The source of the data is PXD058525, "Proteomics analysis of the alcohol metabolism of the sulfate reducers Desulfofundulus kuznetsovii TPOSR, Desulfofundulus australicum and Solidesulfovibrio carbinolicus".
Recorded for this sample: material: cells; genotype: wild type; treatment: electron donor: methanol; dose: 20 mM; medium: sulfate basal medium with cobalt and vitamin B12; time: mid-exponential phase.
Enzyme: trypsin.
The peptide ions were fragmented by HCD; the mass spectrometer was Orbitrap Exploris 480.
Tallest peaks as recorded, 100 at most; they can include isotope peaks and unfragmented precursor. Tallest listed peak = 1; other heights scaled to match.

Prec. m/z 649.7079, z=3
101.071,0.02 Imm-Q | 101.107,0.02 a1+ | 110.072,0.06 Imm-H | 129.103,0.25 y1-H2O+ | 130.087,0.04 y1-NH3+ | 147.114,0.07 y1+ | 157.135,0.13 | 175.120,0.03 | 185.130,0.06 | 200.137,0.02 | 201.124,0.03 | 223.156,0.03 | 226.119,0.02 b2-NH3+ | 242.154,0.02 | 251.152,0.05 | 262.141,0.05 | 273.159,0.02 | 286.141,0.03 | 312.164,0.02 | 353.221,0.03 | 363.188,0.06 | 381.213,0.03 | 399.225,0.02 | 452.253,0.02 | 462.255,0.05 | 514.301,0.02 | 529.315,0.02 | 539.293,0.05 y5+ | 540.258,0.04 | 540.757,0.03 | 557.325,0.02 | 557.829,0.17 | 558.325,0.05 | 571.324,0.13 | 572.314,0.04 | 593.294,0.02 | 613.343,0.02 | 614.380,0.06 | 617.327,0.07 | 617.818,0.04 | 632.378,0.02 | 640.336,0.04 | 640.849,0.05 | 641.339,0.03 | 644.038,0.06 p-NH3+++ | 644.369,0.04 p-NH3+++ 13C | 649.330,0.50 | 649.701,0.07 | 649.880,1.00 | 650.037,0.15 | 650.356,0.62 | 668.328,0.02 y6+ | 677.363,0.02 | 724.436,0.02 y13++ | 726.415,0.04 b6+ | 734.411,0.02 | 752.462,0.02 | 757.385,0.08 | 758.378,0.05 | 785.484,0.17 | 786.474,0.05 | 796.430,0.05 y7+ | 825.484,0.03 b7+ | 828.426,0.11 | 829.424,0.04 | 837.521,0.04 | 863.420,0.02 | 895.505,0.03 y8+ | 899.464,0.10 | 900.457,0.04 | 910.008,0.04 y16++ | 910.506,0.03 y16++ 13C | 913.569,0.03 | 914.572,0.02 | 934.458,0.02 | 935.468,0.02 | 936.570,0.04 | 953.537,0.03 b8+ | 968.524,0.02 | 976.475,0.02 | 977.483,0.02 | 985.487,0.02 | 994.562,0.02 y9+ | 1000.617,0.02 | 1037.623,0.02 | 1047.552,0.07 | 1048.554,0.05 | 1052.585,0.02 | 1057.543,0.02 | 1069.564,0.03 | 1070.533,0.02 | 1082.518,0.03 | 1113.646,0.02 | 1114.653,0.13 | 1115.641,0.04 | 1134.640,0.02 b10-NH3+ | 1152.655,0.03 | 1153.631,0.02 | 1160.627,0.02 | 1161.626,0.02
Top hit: KNQELLVQVVKEPTGHK, 0.99
PTMs: none | Calculated monoisotopic mass: 1946.0949 Da | Mass error: +3.6 ppm | Bonds covered: 10 of 16 | Precursor neutral mass: 1946.102 Da | Stretches of unproven order: N2-E4, P13-H16
Likely also present: ALGGSKPLIVTDK, 2+, precursor 649.89. Ions: b2+ at 185.130 | y2+ at 262.141 | y3+ at 363.188 | y4+ at 462.255 | b6+ at 514.301 | b9+ at 837.521 | y8+ at 913.569 | y11+ at 1114.653 | b12+ at 1152.655